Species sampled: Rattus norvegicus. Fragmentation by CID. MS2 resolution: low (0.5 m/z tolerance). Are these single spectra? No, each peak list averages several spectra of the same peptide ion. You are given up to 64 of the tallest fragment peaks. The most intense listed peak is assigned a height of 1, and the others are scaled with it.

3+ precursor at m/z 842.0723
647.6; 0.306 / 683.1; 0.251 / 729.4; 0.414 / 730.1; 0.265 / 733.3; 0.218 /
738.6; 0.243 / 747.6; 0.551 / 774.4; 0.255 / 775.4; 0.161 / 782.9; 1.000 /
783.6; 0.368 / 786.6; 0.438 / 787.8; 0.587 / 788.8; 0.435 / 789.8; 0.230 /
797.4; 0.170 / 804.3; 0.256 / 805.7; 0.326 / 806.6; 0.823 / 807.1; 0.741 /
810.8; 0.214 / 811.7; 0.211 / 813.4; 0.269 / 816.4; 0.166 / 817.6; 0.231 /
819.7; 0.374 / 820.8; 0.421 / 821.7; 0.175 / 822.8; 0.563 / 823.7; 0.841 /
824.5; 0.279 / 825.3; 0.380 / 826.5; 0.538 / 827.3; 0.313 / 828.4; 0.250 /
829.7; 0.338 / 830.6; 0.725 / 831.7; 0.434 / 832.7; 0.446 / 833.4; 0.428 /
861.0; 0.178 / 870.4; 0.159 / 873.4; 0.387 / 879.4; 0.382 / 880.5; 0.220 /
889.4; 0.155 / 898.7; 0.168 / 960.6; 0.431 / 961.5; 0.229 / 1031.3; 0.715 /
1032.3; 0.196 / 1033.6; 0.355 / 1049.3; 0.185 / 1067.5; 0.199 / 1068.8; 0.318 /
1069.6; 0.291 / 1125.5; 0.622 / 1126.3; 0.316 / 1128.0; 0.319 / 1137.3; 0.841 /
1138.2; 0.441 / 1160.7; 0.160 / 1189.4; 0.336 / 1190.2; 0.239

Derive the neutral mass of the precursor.
2523.195 Da, which is the difference m/z − 1.00728 multiplied by 3.

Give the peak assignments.
786.6 = y_9, 873.4 = y_10, 960.6 = y_11, 1160.7 = y_13, 823.7 = y_18++, 1031.3 = y_22++, 1137.3 = y_24++, 804.3 = y_25+++, 879.4 = b_8, 1067.5 = b_10, 683.1 = b_13++, 747.6 = b_14++, 782.9 = b_15++, 826.5 = b_16++, 898.7 = b_18++, 1033.6 = b_22++, 1068.8 = b_23++, 1125.5 = b_24++, 1189.4 = b_25++, 861.0 = b_17-H2O++, 889.4 = b_18-H2O++, 729.4 = y_8 or y_16++, 880.5 = b_8 iso1, 961.5 = y_11 iso1

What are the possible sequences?
NHPDRGSDTSPEAEASSGGGGVALKK [0.99]

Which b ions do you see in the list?
b8, b10, b13, b14, b15, b16, b18, b22, b23, b24 and b25.

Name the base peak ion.
m/z 782.9 corresponds to b_15++, i.e. the first 15 residues (NHPDRGSDTSPEAEA), charge 2+.